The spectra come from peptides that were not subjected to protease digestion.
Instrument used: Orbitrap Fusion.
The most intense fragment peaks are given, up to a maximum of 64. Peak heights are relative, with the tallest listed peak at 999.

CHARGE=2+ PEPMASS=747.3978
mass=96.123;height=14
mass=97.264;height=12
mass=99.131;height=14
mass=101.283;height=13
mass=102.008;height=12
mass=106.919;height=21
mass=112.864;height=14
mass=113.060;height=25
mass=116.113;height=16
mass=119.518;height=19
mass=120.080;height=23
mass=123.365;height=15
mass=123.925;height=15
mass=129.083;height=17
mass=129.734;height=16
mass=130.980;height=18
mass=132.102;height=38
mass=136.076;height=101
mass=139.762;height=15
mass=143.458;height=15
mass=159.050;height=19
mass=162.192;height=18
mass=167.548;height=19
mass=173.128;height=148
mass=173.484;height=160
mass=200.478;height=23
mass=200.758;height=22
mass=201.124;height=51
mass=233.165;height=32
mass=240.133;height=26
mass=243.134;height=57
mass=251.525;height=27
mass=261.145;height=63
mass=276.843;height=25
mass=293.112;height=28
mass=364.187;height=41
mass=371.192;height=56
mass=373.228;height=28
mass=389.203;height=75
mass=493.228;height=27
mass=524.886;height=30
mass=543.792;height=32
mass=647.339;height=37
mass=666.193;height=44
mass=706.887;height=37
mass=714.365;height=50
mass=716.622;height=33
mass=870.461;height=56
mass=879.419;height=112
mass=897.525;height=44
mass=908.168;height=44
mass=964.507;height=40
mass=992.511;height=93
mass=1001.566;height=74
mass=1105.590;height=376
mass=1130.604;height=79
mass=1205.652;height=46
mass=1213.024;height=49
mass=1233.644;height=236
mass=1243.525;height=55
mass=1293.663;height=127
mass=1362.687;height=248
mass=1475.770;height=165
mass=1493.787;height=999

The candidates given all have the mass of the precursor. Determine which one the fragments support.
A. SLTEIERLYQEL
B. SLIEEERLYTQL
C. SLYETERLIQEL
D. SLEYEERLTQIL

Candidate C, SLYETERLIQEL. b and y ions matched to peaks: 9 for A, 5 for B, 15 for C and 7 for D.

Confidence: near certain, 99%
Explained peaks: 132.10 = y1, 136.08 = immonium Y, 173.13 = a2, 201.12 = b2, 243.13 = y2-H2O, 261.15 = y2, 293.11 = int(YE), 364.19 = b3, 371.19 = y3-H2O, 389.20 = y3, 493.23 = b4, 647.34 = y10²⁺, 879.42 = b7, 964.51 = a8, 992.51 = b8, 1001.57 = y8, 1105.59 = b9, 1130.60 = y9, 1205.65 = a10, 1233.64 = b10, 1293.66 = y10, 1362.69 = b11, 1493.79 = prec